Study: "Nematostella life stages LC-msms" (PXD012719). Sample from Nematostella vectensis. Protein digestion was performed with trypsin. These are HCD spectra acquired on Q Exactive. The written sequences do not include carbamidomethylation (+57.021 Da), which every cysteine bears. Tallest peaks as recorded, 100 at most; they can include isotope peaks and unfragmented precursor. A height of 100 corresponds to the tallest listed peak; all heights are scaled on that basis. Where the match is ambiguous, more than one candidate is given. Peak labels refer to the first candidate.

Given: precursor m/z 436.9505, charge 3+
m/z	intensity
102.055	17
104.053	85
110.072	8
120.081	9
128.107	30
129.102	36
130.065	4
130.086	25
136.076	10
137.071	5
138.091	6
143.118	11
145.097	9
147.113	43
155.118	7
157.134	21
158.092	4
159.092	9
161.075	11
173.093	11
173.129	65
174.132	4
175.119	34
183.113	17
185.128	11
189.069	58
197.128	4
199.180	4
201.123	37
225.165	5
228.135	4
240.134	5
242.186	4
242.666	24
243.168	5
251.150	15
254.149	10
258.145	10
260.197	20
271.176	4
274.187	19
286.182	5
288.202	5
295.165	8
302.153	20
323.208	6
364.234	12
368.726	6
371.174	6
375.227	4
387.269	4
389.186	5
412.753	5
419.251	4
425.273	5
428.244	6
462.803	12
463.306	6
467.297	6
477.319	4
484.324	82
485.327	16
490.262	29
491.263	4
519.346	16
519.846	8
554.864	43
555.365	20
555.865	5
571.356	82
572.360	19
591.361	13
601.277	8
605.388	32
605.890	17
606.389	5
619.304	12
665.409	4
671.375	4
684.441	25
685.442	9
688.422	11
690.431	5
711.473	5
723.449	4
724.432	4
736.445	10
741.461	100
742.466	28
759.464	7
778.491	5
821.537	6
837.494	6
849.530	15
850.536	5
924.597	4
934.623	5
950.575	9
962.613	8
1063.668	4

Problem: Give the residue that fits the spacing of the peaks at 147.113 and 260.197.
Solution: The peaks are 113.084 apart, matching leucine or isoleucine (L/I) with residue mass 113.084.

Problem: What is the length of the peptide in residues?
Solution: Number of residues: 12.

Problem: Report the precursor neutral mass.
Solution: 1307.830 Da, calculated as (m/z − 1.00728) × 3.

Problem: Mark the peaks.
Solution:
a2: 173.129
y1: 147.113
y10++: 554.864
b2: 201.123
y1-H2O: 129.102
y11++: 605.388
y1-NH3: 130.086
y2: 260.197
y10++ M+1: 555.365
b2-H2O: 183.113
y11++ M+1: 605.890
y9++: 519.346
y8++: 462.803
b3-H2O: 254.149
y9++ M+1: 519.846
y8++ M+1: 463.306
y11++ M+2: 606.389
y10++ M+2: 555.865
y6: 711.473
y8: 924.597
y2-H2O: 242.186
a2 M+1: 174.132

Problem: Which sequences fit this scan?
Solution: VTALGRPQLLLK - firm, 99%
Likely interfering peptide: MGLSPVLR/2 at m/z 436.75, with y1 175.119, b2 189.069, y2 288.202, b3 302.153, y3 387.269, b4 389.186, y4 484.324, y5 571.356, y6 684.441, y7 741.461